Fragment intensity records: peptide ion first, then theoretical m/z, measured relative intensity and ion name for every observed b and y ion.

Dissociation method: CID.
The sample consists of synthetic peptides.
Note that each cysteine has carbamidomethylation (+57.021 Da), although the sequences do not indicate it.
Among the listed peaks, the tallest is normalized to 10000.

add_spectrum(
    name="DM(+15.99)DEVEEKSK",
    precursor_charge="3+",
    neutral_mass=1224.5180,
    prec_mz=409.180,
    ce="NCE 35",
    peaks={147.113: (673, "y1"), 234.145: (374, "y2"), 246.145: (2162, "y4 2+"), 263.070: (1505, "b2"), 310.666: (488, "y5 2+"), 360.200: (2622, "y6 2+"), 362.240: (1920, "y3"), 378.097: (705, "b3"), 424.722: (1604, "y7 2+"), 482.235: (10000, "y8 2+"), 491.282: (1259, "y4"), 496.698: (1063, "b8 2+"), 507.139: (1559, "b4"), 540.214: (1255, "b9 2+"), 555.753: (2426, "y9 2+"), 606.208: (677, "b5"), 620.325: (699, "y5"), 719.393: (434, "y6"), 735.250: (380, "b6"), 848.436: (9, "y7"), 864.293: (113, "b7"), 992.388: (12, "b8")}
)

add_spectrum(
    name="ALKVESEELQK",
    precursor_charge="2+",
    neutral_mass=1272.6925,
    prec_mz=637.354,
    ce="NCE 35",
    peaks={185.128: (23, "b2"), 271.171: (6, "b5 2+"), 275.171: (206, "y2"), 313.223: (608, "b3"), 314.687: (80, "b6 2+"), 367.190: (59, "y6 2+"), 379.208: (28, "b7 2+"), 388.255: (693, "y3"), 412.292: (3147, "b4"), 431.711: (7, "y7 2+"), 481.245: (71, "y8 2+"), 500.271: (132, "b9 2+"), 517.298: (963, "y4"), 541.334: (1246, "b5"), 545.293: (10000, "y9 2+"), 564.301: (83, "b10 2+"), 601.835: (667, "y10 2+"), 628.366: (1443, "b6"), 646.341: (347, "y5"), 733.373: (2585, "y6"), 757.409: (530, "b7"), 862.415: (7026, "y7"), 886.452: (715, "b8"), 961.484: (7300, "y8"), 999.536: (820, "b9"), 1089.579: (834, "y9"), 1127.594: (1041, "b10")}
)

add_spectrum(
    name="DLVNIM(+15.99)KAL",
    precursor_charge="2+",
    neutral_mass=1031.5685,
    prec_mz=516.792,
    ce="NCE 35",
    peaks={203.139: (238, "y2"), 229.118: (1327, "b2"), 296.180: (26, "y5 2+"), 328.187: (972, "b3"), 331.234: (544, "y3"), 353.202: (46, "y6 2+"), 402.736: (1265, "y7 2+"), 415.726: (2502, "b7 2+"), 442.230: (1009, "b4"), 451.244: (10000, "b8 2+"), 459.278: (728, "y8 2+"), 478.269: (1163, "y4"), 555.314: (679, "b5"), 591.353: (623, "y5"), 702.349: (645, "b6"), 705.396: (3132, "y6"), 804.465: (1327, "y7"), 830.444: (870, "b7"), 901.481: (3877, "b8"), 917.549: (9, "y8")}
)

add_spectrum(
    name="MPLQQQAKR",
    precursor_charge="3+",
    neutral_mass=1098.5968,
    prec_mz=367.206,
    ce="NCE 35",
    peaks={152.111: (1, "y2 2+"), 175.119: (45, "y1"), 229.101: (63, "b2"), 251.658: (6, "y4 2+"), 303.214: (18, "y2"), 315.688: (59, "y5 2+"), 342.185: (55, "b3"), 374.251: (32, "y3"), 379.717: (161, "y6 2+"), 436.259: (1000, "y7 2+"), 463.250: (11, "b8 2+"), 470.243: (20, "b4"), 484.785: (10000, "y8 2+"), 502.310: (26, "y4"), 598.302: (9, "b5"), 630.368: (26, "y5"), 726.360: (4, "b6"), 758.427: (23, "y6"), 797.397: (2, "b7"), 871.511: (2, "y7")}
)

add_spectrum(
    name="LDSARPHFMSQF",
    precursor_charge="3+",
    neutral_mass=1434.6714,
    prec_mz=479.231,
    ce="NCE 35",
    peaks={166.086: (6436, "y1"), 229.118: (2308, "b2"), 272.148: (50, "b5 2+"), 294.145: (163, "y2"), 316.150: (155, "b3"), 320.674: (14, "b6 2+"), 381.177: (511, "y3"), 387.187: (246, "b4"), 389.204: (328, "b7 2+"), 398.676: (48, "y6 2+"), 462.738: (842, "b8 2+"), 512.217: (59, "y4"), 525.253: (55, "y8 2+"), 528.258: (3381, "b9 2+"), 543.289: (233, "b5"), 560.771: (125, "y9 2+"), 571.774: (10000, "b10 2+"), 604.287: (71, "y10 2+"), 635.803: (1873, "b11 2+"), 640.341: (49, "b6"), 659.286: (56, "y5"), 661.801: (1004, "y11 2+"), 777.400: (103, "b7"), 796.345: (5, "y6"), 893.397: (19, "y7"), 924.469: (42, "b8"), 1055.509: (15, "b9"), 1142.541: (17, "b10")}
)

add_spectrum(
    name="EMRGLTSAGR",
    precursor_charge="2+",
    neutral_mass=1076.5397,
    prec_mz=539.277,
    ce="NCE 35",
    peaks={175.119: (297, "y1"), 232.140: (83, "y2"), 246.132: (43, "y5 2+"), 261.090: (156, "b2"), 294.152: (70, "b5 2+"), 303.178: (192, "y3"), 331.185: (73, "y7 2+"), 388.192: (81, "b7 2+"), 390.210: (385, "y4"), 409.236: (318, "y8 2+"), 417.191: (823, "b3"), 452.221: (294, "b9 2+"), 474.213: (293, "b4"), 474.756: (10000, "y9 2+"), 491.257: (964, "y5"), 587.297: (123, "b5"), 604.341: (190, "y6"), 661.363: (1176, "y7"), 688.345: (216, "b6"), 775.377: (161, "b7"), 817.464: (289, "y8"), 846.414: (359, "b8"), 903.435: (602, "b9"), 948.504: (266, "y9")}
)

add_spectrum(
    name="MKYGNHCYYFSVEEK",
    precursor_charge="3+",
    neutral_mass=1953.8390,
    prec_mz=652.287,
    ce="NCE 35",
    peaks={212.107: (25, "b3 2+"), 260.143: (337, "b2"), 276.155: (384, "y2"), 296.153: (62, "y5 2+"), 405.198: (194, "y3"), 423.206: (371, "b3"), 446.184: (356, "b7 2+"), 451.219: (79, "y7 2+"), 480.228: (49, "b4"), 504.266: (184, "y4"), 527.715: (535, "b8 2+"), 591.298: (923, "y5"), 594.270: (379, "b5"), 609.247: (2003, "b9 2+"), 612.766: (717, "y9 2+"), 681.295: (355, "y10 2+"), 682.781: (647, "b10 2+"), 726.297: (304, "b11 2+"), 731.329: (449, "b6"), 738.317: (1414, "y11 2+"), 738.367: (1414, "y6"), 766.827: (1455, "y12 2+"), 775.831: (393, "b12 2+"), 840.353: (1959, "b13 2+"), 848.359: (10000, "y13 2+"), 891.360: (130, "b7"), 901.430: (1086, "y7"), 904.874: (480, "b14 2+"), 912.406: (1351, "y14 2+"), 1054.423: (87, "b8"), 1064.494: (684, "y8"), 1217.487: (81, "b9"), 1224.524: (157, "y9"), 1361.583: (13, "y10"), 1364.555: (41, "b10"), 1532.647: (7, "y12"), 1550.656: (23, "b12"), 1679.698: (5, "b13")}
)

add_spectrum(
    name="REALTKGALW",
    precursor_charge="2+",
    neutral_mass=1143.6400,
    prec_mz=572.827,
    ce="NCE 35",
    peaks={205.097: (1393, "y1"), 286.151: (552, "b2"), 286.164: (552, "b5 2+"), 318.181: (2445, "y2"), 338.195: (51, "y6 2+"), 350.211: (286, "b6 2+"), 357.188: (913, "b3"), 378.722: (364, "b7 2+"), 389.218: (802, "y3"), 414.240: (1257, "b8 2+"), 430.255: (77, "y8 2+"), 446.240: (267, "y4"), 470.272: (10000, "b4"), 470.782: (10000, "b9 2+"), 574.335: (4, "y5"), 675.382: (548, "y6"), 699.415: (4377, "b6"), 756.436: (922, "b7"), 788.466: (88, "y7"), 827.473: (4548, "b8"), 859.504: (222, "y8"), 940.557: (1329, "b9"), 988.546: (359, "y9")}
)

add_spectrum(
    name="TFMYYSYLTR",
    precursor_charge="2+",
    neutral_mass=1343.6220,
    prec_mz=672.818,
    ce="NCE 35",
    peaks={249.123: (2849, "b2"), 276.167: (1106, "y2"), 380.164: (2095, "b3"), 389.251: (1246, "y3"), 401.708: (31, "y6 2+"), 483.240: (41, "y7 2+"), 543.227: (2361, "b4"), 548.760: (2065, "y8 2+"), 552.314: (1744, "y4"), 622.294: (388, "y9 2+"), 639.346: (4050, "y5"), 706.291: (1117, "b5"), 793.323: (683, "b6"), 802.409: (7598, "y6"), 956.386: (559, "b7"), 965.473: (6768, "y7"), 1069.470: (792, "b8"), 1096.513: (10000, "y8"), 1170.518: (333, "b9"), 1243.582: (45, "y9")}
)

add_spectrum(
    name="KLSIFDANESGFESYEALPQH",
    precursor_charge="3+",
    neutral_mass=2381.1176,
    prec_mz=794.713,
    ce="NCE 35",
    peaks={221.655: (3, "b4 2+"), 242.186: (6, "b2"), 284.135: (67, "y2"), 295.189: (19, "b5 2+"), 329.218: (24, "b3"), 381.188: (4385, "y3"), 388.221: (4, "b7 2+"), 429.211: (28, "y7 2+"), 442.302: (77, "b4"), 445.243: (22, "b8 2+"), 472.727: (37, "y8 2+"), 494.272: (1575, "y4"), 537.249: (36, "y9 2+"), 553.280: (19, "b10 2+"), 565.309: (720, "y5"), 581.791: (55, "b11 2+"), 589.371: (77, "b5"), 610.783: (40, "y10 2+"), 639.293: (51, "y11 2+"), 655.325: (103, "b12 2+"), 694.352: (750, "y6"), 704.398: (106, "b6"), 719.846: (490, "b13 2+"), 747.331: (47, "y13 2+"), 763.362: (180, "b14 2+"), 775.435: (129, "b7"), 804.352: (8, "y14 2+"), 839.871: (54, "y15 2+"), 844.894: (134, "b15 2+"), 857.415: (374, "y7"), 889.478: (91, "b8"), 897.384: (48, "y16 2+"), 909.415: (991, "b16 2+"), 944.447: (2046, "y8"), 944.934: (2046, "b17 2+"), 970.919: (65, "y17 2+"), 1001.476: (10000, "b18 2+"), 1018.520: (137, "b9"), 1027.461: (3, "y18 2+"), 1050.002: (120, "b19 2+"), 1070.977: (41, "y19 2+"), 1073.490: (200, "y9"), 1105.552: (250, "b10"), 1114.031: (198, "b20 2+"), 1127.519: (36, "y20 2+"), 1162.574: (83, "b11"), 1220.558: (14, "y10"), 1277.580: (23, "y11"), 1309.642: (71, "b12"), 1364.612: (11, "y12"), 1438.685: (39, "b13"), 1493.654: (3, "y13"), 1525.717: (11, "b14")}
)

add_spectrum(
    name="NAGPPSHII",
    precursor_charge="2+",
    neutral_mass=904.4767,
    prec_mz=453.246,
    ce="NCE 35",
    peaks={132.102: (124, "y1"), 186.087: (5684, "b2"), 235.142: (184, "y4 2+"), 243.109: (2783, "b3"), 245.186: (109, "y2"), 331.156: (73, "b7 2+"), 332.195: (1654, "y6 2+"), 340.162: (288, "b4"), 360.706: (2263, "y7 2+"), 382.245: (221, "y3"), 387.698: (2344, "b8 2+"), 396.224: (1497, "y8 2+"), 437.214: (162, "b5"), 469.277: (192, "y4"), 524.246: (112, "b6"), 566.330: (699, "y5"), 661.305: (261, "b7"), 663.382: (7842, "y6"), 720.404: (10000, "y7"), 774.389: (388, "b8"), 791.441: (145, "y8")}
)